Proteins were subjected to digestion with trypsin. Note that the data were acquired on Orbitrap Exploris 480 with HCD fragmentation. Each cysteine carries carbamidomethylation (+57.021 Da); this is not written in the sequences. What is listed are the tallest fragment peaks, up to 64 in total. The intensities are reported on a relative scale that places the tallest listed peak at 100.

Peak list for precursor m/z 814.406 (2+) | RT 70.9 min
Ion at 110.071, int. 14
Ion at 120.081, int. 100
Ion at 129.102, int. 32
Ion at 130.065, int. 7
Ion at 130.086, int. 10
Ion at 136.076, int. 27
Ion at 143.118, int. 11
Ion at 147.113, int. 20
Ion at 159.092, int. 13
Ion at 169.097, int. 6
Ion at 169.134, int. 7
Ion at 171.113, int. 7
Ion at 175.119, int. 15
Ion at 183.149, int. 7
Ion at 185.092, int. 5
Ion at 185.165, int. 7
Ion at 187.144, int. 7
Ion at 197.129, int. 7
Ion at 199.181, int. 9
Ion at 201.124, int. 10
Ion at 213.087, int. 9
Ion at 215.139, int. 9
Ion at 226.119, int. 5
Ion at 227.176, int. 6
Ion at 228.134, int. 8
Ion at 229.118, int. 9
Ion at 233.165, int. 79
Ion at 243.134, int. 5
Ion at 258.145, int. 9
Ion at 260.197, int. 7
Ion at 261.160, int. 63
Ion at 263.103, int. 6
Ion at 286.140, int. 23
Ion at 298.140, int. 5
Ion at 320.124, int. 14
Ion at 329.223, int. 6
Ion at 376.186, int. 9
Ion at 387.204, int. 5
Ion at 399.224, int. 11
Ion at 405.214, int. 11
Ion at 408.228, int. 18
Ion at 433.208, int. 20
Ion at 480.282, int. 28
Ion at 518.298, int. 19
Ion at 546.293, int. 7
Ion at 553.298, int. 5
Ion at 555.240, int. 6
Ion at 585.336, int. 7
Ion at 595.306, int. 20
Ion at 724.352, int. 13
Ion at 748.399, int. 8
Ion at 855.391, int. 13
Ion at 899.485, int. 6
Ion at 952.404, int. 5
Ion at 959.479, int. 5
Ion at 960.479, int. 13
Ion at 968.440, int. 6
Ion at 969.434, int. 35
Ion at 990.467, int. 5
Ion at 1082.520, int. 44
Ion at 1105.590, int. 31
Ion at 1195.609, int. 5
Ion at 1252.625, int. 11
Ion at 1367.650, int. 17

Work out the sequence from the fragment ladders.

With a charge of 2+, the precursor at m/z 814.406 amounts to 1626.797 Da as a neutral molecule.

Reading the y ions from the C-terminus, with water plus a proton (19.018) as the start:
y1 147.113: +128.095 = K
y2 260.197: +113.084 = L/I
y4 480.282: +220.085 = possibly G + Y (order not shown)
y5 595.306: +115.024 = tentatively D
y6 724.352: +129.046 = E
y7 855.391: +131.039 = M
y8 969.434: +114.043 = N
y9 1082.520: +113.086 = L/I
y10 1195.609: +113.089 = L/I
y11 1252.625: +57.016 = G
y12 1367.650: +115.025 = D
MH+ exceeds the last y ion by 260.15, corresponding to possibly F + L/I (order not shown)

The b ions, taken from the N-terminus, build up from a proton (1.007):
b2 261.160: +260.153 = possibly F + L/I (order not shown)
b3 376.186: +115.026 = D
b4 433.208: +57.022 = G
b5 546.293: +113.085 = L/I

Putting the steps together: [260.153]DGLLNME[115.024][220.085]LK. This is not a full sequence. Any L could be I.

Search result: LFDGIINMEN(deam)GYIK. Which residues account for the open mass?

The gap of 260.153 is LF, calculated 260.152.
The gap of 115.024 is N(deam), calculated 115.027.
The gap of 220.085 is GY, calculated 220.085.
Its calculated mass is 1626.796 Da, and the precursor gives 1626.797.

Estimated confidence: firm
Peak assignments:
* 120.08 = imm. F
* 129.10 = y1-H2O
* 130.09 = y1-NH3
* 136.08 = imm. Y
* 143.12 = internal GI-CO
* 147.11 = y1
* 171.11 = internal GI
* 199.18 = internal II-CO
* 227.18 = internal II
* 228.13 = internal IN
* 233.17 = a2
* 260.20 = y2
* 261.16 = b2
* 263.10 = internal FD
* 286.14 = internal DGI
* 320.12 = internal FDG
* 376.19 = b3
* 399.22 = internal DGII
* 405.21 = a4
* 433.21 = b4
* 480.28 = y4
* 518.30 = a5
* 546.29 = b5
* 595.31 = y5
* 724.35 = y6
* 855.39 = y7
* 952.40 = y8-NH3
* 969.43 = y8
* 1082.52 = y9
* 1195.61 = y10
* 1252.63 = y11
* 1367.65 = y12